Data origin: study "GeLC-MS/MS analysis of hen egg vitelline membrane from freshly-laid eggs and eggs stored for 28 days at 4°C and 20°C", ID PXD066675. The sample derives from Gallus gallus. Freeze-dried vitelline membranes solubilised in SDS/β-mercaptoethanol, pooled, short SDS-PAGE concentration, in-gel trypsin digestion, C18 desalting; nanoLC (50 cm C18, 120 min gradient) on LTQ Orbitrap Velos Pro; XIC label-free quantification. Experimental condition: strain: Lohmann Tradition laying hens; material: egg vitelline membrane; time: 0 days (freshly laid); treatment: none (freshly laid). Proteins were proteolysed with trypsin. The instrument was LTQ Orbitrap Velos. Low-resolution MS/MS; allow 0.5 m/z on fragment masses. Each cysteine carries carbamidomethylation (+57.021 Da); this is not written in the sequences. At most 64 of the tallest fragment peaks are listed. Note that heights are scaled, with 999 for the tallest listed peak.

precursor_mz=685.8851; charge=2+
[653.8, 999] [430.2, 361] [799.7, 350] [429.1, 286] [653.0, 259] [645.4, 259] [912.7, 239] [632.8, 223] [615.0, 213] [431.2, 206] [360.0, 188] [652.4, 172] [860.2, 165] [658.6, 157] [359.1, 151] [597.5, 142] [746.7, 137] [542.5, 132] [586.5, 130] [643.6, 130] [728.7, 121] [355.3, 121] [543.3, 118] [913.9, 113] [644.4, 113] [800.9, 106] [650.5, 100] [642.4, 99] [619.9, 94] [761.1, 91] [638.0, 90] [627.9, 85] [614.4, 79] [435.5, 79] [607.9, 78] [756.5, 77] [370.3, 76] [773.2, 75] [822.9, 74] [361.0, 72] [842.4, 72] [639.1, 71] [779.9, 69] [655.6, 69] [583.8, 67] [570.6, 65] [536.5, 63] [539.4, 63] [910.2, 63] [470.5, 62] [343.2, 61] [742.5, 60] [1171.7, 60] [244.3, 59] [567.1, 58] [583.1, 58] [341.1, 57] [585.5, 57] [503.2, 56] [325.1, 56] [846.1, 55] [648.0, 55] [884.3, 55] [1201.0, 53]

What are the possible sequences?
#1 AAGSGDLGVTIKGPK 99%

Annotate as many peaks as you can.
244.3 is y2+, 542.5 is y5+, 543.3 is y11++, 586.5 is y12++, 615.0 is y13++, 643.6 is y6+, 650.5 is y14++, 728.7 is b9+, 742.5 is y7+, 799.7 is y8+, 800.9 is y8+ isotope, 912.7 is y9+, 1171.7 is y12+

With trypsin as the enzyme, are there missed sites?
The missed-cleavage count is 1, with no cut after K12.

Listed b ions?
b9.

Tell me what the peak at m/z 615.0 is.
The ion y13++ gives the peak at m/z 615.0; it corresponds to the last 13 residues (GSGDLGVTIKGPK), charge 2+.

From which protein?
Filamin B (FLNB, A0A1D5NYG3), residues 500 to 514.